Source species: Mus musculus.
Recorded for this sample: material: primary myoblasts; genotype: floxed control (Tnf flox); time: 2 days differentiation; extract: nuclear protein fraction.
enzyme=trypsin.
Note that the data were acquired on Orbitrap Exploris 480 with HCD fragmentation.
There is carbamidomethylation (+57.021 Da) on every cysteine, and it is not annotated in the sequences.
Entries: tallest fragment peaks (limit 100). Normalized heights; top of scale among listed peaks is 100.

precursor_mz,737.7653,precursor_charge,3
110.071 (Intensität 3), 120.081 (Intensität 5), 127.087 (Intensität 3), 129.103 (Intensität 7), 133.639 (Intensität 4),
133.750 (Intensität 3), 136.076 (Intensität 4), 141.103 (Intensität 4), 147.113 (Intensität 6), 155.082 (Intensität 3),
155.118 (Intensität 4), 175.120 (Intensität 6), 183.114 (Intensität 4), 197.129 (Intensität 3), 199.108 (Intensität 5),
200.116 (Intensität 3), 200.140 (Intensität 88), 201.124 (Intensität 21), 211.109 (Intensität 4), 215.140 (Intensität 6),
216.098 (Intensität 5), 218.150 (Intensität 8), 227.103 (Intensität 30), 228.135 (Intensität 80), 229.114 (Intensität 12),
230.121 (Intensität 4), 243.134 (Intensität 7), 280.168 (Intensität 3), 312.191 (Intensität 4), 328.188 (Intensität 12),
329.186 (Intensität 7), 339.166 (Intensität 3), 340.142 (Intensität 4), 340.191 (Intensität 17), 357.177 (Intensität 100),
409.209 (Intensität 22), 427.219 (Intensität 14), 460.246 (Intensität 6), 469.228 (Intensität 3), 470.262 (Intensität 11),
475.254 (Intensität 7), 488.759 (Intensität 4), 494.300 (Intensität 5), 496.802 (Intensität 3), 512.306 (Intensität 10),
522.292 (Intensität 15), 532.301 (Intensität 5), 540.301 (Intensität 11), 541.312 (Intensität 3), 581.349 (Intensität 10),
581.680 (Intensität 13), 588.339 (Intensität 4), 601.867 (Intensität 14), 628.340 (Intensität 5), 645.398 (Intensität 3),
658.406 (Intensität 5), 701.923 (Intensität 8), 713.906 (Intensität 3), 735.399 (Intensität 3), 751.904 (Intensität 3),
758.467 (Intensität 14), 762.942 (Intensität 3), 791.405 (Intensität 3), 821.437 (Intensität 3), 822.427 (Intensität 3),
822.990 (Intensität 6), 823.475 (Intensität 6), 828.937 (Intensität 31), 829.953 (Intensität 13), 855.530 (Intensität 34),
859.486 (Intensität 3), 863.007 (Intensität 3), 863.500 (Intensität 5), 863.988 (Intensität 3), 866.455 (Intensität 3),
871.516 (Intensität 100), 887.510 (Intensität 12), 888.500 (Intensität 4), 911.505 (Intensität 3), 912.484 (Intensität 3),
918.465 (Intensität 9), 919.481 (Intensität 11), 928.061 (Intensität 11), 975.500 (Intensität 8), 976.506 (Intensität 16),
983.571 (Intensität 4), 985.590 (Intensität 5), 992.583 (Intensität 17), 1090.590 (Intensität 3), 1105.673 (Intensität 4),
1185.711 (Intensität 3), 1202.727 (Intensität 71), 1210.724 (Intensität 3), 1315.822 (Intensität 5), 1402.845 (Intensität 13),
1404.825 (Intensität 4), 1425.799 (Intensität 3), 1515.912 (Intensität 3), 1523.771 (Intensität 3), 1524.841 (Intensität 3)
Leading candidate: NIEIPEISLPIHPIITNVAK, 99%
Chemical formula: C102H171N25O29; Precursor error: +3.0 ppm; Backbone bonds with an ion: 14 of 19; From protein: Cytoplasmic dynein 1 heavy chain 1 (Dync1h1, Q9JHU4); Residues: 197-216; Taxon: Mus musculus
Assignments: 147.113 y(1), 218.150 y(2), 645.398 y(6), 855.530 y(8), 992.583 y(9), 496.802 y(9)(2+), 1105.673 y(10), 1202.727 y(11), 601.867 y(11)(2+), 1315.822 y(12), 658.406 y(12)(2+), 1402.845 y(13), 701.923 y(13)(2+), 1515.912 y(14), 822.990 y(15)(2+), 871.516 y(16)(2+), 928.061 y(17)(2+), 228.135 b(2), 357.177 b(3), 470.262 b(4), 129.103 y(1)-H2O, 201.124 y(2)-NH3, 1185.711 y(11)-NH3, 863.007 y(16)-NH3(2+), 983.571 y(18)-H2O(2+), 211.109 b(2)-NH3, 339.166 b(3)-H2O, 200.140 a(2), 329.186 a(3), 197.129 int. IT-H2O, 199.108 int. PE-CO, 215.140 int. IT, 216.098 int. TN, 227.103 int. PE, 243.134 int. IE, 427.219 int. PEIS, 469.228 int. EIPE, 540.301 int. PEISL, 110.071 immonium H